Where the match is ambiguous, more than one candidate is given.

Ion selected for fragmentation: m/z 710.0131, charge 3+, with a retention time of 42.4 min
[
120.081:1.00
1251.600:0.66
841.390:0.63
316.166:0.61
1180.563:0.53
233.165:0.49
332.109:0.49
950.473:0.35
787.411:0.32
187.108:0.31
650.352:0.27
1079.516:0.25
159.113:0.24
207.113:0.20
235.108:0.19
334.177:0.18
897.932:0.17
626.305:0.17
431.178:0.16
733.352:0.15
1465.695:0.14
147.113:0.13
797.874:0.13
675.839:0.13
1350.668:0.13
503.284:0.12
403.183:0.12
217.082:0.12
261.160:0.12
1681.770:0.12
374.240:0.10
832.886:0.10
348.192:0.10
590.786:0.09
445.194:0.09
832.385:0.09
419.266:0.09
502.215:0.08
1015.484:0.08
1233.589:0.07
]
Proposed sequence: VSFISEDVATEYHFENIK 99%
Precursor mass error: +0.7 ppm
Bond coverage: 15 of 17
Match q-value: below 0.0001
Measured neutral mass: 2127.017 Da
Order taken from the database: V1-S2, N16-I17
Ion assignments:
[
120.081:1.00 (imm(F))
1251.600:0.66 (y10)
841.390:0.63 (y14²⁺)
316.166:0.61 (b3-H2O)
1180.563:0.53 (y9)
233.165:0.49 (internal FI-CO)
332.109:0.49 (internal SED)
950.473:0.35 (y7)
787.411:0.32 (y6)
187.108:0.31 (b2)
650.352:0.27 (y5)
1079.516:0.25 (y8)
159.113:0.24 (a2)
207.113:0.20 (internal SF-CO)
235.108:0.19 (internal SF)
334.177:0.18 (b3)
897.932:0.17 (y15²⁺)
626.305:0.17 (y10²⁺)
431.178:0.16 (internal SEDV)
733.352:0.15 (y12²⁺)
1465.695:0.14 (y12)
147.113:0.13 (y1)
797.874:0.13 (y13²⁺)
675.839:0.13 (y11²⁺)
1350.668:0.13 (y11)
503.284:0.12 (y4)
403.183:0.12 (n/a)
217.082:0.12 (internal SE)
261.160:0.12 (internal FI)
1681.770:0.12 (y14)
374.240:0.10 (y3)
832.886:0.10 (y14-H2O²⁺ M+1)
348.192:0.10 (internal SFI)
590.786:0.09 (y9²⁺)
445.194:0.09 (internal ISED)
832.385:0.09 (y14-H2O²⁺)
419.266:0.09 (n/a)
502.215:0.08 (n/a)
1015.484:0.08 (n/a)
1233.589:0.07 (y10-H2O)
]

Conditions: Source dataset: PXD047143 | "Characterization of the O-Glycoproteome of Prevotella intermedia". The sample derives from Prevotella intermedia ATCC 25611 = DSM 20706. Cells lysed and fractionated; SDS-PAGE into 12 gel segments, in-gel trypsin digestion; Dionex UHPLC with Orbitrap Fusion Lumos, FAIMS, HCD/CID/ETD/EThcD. Protein digestion was performed with trypsin. Instrument = Orbitrap Fusion Lumos.